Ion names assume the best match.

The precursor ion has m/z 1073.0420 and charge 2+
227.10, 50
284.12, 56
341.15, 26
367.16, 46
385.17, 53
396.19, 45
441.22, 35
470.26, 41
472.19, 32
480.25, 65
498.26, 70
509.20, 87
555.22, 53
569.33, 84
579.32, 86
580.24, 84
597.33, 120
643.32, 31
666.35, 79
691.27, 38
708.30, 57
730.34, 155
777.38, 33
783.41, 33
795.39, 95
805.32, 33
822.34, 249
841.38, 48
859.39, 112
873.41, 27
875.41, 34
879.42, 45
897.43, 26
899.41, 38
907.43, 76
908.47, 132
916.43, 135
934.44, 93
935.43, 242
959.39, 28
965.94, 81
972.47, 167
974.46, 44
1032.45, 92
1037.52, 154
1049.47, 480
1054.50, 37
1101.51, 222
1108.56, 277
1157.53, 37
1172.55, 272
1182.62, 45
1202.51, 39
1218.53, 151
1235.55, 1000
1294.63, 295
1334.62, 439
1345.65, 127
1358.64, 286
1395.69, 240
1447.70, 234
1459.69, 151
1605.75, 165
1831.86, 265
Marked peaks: 509.20 is y4+ | 580.24 is y5+ | 708.30 is y6+ | 822.34 is y7+ | 935.43 is y8+ | 1049.47 is y9+ | 1235.55 is y10+ | 1334.62 is y11+ | 1447.70 is y12+ | 1605.75 is y14+ | 1831.86 is y16+ | 916.43 is y16++ | 597.33 is b6+ | 691.27 is y6-NH3+ | 805.32 is y7-NH3+ | 1032.45 is y9-NH3+ | 1218.53 is y10-NH3+ | 859.39 is y15-NH3++ | 907.43 is y16-H2O++ | 579.32 is b6-H2O+ | 569.33 is a6+ | 227.10 is internal-PE | 284.12 is internal-PEG | 385.17 is internal-PEGT | 498.26 is internal-PEGTL
Candidate sequences:
  LTVPEGTLVWNLNQAC[Carbamidomethyl]DSK - almost certain, 99%
PTMs: carbamidomethylation on C16; Chemical formula: C93H149N25O31S; Calculated mass: 2144.0572 Da; Cleavages seen: 12 of 18; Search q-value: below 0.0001

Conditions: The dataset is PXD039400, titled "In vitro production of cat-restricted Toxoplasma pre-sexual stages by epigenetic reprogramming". The study's record names Homo sapiens and Toxoplasma gondii RH. Conditions of this sample: strain: RH AP2XII-1 mAID / AP2XI-2 mAID; material: infected human foreskin fibroblast cells; genotype: AP2XII-1 and AP2XI-2 conditional double knockdown (auxin-inducible degron); treatment: indole-3-acetic acid (AP2 depletion); time: 48 h; medium: DMEM with 10% fetal bovine serum. The digesting enzyme was trypsin. Recorded on Q Exactive HF.